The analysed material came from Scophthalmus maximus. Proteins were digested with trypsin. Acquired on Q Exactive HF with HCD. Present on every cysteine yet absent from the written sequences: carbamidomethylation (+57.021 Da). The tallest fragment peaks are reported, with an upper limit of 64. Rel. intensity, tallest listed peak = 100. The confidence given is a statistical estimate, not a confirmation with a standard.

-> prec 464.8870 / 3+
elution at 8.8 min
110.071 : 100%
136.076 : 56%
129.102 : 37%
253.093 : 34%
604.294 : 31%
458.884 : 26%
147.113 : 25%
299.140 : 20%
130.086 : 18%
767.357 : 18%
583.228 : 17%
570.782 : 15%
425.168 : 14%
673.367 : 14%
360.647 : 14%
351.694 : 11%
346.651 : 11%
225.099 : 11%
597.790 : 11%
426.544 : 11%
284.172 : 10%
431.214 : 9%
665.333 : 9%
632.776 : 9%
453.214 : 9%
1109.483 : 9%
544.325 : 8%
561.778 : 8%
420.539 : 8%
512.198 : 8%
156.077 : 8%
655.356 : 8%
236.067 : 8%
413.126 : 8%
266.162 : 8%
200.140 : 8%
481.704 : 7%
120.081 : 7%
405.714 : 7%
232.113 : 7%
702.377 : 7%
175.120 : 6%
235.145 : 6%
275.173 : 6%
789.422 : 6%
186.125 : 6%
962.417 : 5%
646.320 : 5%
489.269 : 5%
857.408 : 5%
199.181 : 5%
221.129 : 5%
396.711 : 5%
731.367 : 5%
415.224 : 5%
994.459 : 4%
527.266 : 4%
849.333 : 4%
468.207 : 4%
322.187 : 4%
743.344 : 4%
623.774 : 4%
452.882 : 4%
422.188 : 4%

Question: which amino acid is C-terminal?
The residue is lysine (K).

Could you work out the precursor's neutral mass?
1391.639 Da, i.e. (m/z − 1.00728) × 3.

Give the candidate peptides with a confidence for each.
- DHCVAHELFHK	99%

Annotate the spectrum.
147.113 = y1 | 284.172 = y2 | 544.325 = y4 | 673.367 = y5 | 405.714 = y6++ | 570.782 = y9++ | 426.544 = y10+++ | 253.093 = b2 | 413.126 = b3 | 512.198 = b4 | 583.228 = b5 | 360.647 = b6++ | 849.333 = b7 | 425.168 = b7++ | 962.417 = b8 | 1109.483 = b9 | 623.774 = b10++ | 129.102 = y1-H2O | 130.086 = y1-NH3 | 266.162 = y2-H2O | 655.356 = y5-H2O | 396.711 = y6-H2O++ | 561.778 = y9-H2O++ | 225.099 = a2 | 458.884 = precursor-H2O+++ | 110.071 = imm(H) | 120.081 = imm(F)
Likely interfering peptide: YYDVDAGK, charge 2, m/z 465.71; its peaks: 275.173 = y3 | 489.269 = y5 | 604.294 = y6 | 767.357 = y7